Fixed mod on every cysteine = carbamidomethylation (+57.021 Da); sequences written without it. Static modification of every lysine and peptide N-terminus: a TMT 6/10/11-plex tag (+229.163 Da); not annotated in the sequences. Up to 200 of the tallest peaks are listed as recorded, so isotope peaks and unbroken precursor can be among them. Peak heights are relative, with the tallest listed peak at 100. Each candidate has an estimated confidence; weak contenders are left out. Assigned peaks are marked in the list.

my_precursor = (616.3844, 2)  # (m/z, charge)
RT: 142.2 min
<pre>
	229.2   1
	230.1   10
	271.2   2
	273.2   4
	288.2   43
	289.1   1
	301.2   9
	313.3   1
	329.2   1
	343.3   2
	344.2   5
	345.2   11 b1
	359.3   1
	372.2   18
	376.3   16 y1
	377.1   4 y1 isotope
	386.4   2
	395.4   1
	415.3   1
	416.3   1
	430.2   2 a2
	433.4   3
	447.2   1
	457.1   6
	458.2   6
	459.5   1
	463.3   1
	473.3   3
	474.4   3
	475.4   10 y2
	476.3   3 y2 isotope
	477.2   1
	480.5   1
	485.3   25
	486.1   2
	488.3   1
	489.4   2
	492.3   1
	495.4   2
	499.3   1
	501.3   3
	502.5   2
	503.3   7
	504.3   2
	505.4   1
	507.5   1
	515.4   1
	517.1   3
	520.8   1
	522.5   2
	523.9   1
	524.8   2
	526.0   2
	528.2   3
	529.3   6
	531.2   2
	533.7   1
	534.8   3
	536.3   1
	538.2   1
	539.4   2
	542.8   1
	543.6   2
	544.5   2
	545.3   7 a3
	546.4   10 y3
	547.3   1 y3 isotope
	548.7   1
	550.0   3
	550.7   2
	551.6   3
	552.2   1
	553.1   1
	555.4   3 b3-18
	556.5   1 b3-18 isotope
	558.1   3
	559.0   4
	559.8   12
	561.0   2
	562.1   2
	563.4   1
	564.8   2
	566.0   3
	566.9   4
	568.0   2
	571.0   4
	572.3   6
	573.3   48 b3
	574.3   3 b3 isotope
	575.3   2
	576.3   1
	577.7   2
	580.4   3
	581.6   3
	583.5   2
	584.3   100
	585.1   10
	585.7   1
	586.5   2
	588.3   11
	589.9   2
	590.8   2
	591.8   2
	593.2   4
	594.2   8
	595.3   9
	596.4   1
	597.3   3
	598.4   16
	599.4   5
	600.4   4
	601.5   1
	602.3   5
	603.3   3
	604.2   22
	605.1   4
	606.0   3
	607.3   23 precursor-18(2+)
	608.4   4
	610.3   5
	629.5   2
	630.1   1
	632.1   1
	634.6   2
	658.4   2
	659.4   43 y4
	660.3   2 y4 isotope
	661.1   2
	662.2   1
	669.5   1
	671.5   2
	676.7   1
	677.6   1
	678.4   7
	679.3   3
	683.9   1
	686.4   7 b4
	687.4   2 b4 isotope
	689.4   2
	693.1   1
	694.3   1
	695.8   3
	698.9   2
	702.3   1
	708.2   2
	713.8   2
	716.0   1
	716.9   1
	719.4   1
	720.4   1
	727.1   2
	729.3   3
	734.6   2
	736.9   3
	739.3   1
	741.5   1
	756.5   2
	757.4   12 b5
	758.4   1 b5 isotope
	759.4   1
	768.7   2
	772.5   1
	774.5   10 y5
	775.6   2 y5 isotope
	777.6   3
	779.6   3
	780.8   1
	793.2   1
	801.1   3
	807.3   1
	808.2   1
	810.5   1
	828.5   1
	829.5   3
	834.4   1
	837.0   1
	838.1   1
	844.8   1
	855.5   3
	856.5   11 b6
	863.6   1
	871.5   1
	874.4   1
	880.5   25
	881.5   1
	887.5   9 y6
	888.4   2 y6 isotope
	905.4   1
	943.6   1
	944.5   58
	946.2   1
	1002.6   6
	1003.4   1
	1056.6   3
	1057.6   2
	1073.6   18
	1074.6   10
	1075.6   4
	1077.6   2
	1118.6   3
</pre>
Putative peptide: DLDLAVK (confidence 98%)
Chemical formula: C50[13C]8H100N10[15N]2O16; Precursor error: -3.8 ppm; Matched intensity: 25%; Bonds covered: 6 of 6; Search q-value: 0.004; From protein: Tetratricopeptide repeat protein 38 (Ttc38, D4ACL2); Residues: 131-137; Species: Rattus norvegicus; Precursor neutral mass: 1230.754 Da

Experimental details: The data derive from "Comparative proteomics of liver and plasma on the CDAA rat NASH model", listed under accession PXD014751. Sample from Rattus norvegicus. Experimental condition: strain: Han Wistar (RjHan:WI); time: 12 weeks on diet; diet: CDAA and CSAA animals mixed in one TMT plex. The digest was prepared with trypsin. Acquisition: CID on Orbitrap Fusion Lumos. Fragment masses are of low resolution, good to about 0.5 m/z.